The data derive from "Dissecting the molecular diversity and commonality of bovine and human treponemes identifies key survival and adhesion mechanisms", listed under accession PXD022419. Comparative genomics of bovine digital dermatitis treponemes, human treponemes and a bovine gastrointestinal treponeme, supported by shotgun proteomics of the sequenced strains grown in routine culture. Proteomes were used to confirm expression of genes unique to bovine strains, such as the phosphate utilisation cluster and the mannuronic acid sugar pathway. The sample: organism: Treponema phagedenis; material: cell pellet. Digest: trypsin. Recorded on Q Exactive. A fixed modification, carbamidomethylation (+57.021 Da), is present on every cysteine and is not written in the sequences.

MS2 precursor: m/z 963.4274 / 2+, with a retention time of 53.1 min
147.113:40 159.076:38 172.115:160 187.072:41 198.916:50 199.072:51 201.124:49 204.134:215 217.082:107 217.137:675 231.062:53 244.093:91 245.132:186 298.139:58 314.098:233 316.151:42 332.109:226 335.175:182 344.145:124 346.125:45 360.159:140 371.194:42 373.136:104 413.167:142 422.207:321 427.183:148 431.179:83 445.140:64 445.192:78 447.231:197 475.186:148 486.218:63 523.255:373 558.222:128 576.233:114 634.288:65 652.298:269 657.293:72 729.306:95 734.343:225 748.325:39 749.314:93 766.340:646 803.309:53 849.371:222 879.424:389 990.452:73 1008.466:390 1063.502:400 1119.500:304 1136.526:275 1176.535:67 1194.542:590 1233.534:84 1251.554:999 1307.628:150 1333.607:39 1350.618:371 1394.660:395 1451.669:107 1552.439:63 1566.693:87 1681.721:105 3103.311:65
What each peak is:
147.113: y1
204.134: y2
335.175: y3
422.207: y4
523.255: y5
652.298: y6
766.340: y7
879.424: y8
1008.466: y9
1136.526: y10
1251.554: y11
1350.618: y12
1451.669: y13
1566.693: y14
1681.721: y15
245.132: b2
360.159: b3
475.186: b4
576.233: b5
634.288: y6-H2O
748.325: y7-H2O
749.314: y7-NH3
990.452: y9-H2O
1119.500: y10-NH3
1233.534: y11-H2O
558.222: b5-H2O
657.293: b6-H2O
217.137: a2
199.072: int. DT-H2O
201.124: int. TV
217.082: int. DT
231.062: int. DD
244.093: int. DQ
298.139: int. DTV-H2O
314.098: int. DDT-H2O
316.151: int. DTV
332.109: int. DDT
344.145: int. LDD
371.194: int. QEI
373.136: int. DQE
431.179: int. DDTV
445.192: int. LDDT
486.218: int. DQEI
Proposed sequence: MLDDTVDQEINETSMGK (confident, 99%)
Modified residues: none | Calculated mass: 1924.8394 Da | Precursor mass error: +0.4 ppm | Cleavages seen: 15 of 16 | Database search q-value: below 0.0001 | Source protein: Lon protease (lon, A0A0B7GSF2) | Protein positions: 14-30
Apparently also in the isolation window: DATDESIMTLDTADSANR, 2+, precursor 963.42. Ions: b2 187.072, y4 447.231, y7 734.343, y8 849.371, y10 1063.502, y11 1194.542, y12 1307.628, y13 1394.660